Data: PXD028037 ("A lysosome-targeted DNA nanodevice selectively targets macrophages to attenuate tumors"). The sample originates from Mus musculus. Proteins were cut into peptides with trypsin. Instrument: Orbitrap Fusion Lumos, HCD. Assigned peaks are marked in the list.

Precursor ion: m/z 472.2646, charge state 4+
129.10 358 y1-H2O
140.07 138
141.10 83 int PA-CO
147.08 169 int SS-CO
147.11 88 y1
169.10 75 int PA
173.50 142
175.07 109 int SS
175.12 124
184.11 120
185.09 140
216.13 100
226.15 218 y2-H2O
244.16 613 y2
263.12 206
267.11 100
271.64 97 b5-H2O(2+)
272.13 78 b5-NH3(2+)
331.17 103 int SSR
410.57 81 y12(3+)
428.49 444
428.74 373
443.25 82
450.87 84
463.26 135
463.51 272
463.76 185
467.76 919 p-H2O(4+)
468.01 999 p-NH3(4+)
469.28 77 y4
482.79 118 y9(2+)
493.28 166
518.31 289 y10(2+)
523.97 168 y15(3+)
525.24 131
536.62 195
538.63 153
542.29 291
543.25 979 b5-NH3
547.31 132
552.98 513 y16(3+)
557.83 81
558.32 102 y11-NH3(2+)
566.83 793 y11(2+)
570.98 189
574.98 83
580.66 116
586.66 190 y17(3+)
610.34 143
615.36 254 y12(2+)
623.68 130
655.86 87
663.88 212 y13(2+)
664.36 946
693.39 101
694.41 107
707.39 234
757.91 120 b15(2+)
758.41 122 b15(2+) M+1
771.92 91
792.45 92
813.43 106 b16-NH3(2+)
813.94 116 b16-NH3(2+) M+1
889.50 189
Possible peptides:
1) QTSSRPPPAGGRPKPQPK	99%
Theoretical neutral mass: 1885.0282 Da
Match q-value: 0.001
Source protein: Unconventional myosin-Ie (Myo1e, E9Q634)
Protein positions: 1030-1047
Species: Mus musculus
Neutral mass: 1885.029 Da